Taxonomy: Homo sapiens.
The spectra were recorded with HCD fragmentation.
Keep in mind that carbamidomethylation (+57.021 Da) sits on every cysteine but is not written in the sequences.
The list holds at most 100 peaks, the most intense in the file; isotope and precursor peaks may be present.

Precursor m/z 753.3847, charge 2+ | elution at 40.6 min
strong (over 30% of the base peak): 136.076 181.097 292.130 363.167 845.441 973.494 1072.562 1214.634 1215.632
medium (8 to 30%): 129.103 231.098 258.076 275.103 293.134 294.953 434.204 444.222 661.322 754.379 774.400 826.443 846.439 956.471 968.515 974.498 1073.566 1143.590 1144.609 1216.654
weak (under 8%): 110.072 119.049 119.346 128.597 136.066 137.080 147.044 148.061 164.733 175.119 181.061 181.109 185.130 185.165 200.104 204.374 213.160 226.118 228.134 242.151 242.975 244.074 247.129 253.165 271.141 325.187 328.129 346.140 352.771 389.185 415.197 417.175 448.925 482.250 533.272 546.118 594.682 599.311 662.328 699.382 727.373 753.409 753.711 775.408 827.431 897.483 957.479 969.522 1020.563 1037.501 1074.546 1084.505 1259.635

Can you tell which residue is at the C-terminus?
Residue: glutamate (E).

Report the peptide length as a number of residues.
It has 13 residues.

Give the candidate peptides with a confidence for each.
YQAAVQALREEVE
Confidence: 0.99
Could also be: nothing close

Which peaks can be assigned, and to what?
mz,ion
148.06,y1
247.13,y2
774.40,y6
973.49,y8
1072.56,y9
1143.59,y10
1214.63,y11
292.13,b2
363.17,b3
434.20,b4
533.27,b5
661.32,b6
845.44,b8
1259.64,b11
956.47,y8-NH3
599.31,y11-NH3++
275.10,b2-NH3
346.14,b3-NH3
417.18,b4-NH3
827.43,b8-H2O
185.13,int. AL
200.10,int. QA
228.13,int. VQ
242.15,int. AAV
271.14,int. QAA
415.20,int. REE
136.08,Imm-Y
137.08,Imm-Y isotope
293.13,b2 isotope
662.33,b6 isotope
775.41,y6 isotope
846.44,b8 isotope
957.48,y8-NH3 isotope
974.50,y8 isotope
1073.57,y9 isotope
1215.63,y11 isotope

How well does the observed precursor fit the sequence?
m/z (calc) = 753.3834; error = +1.8 ppm.

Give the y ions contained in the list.
y1, y2, y6, y8, y9, y10 and y11.

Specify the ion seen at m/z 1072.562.
The peak at m/z 1072.562 is the ion y9, which here means the last 9 residues (VQALREEVE), charge 1+.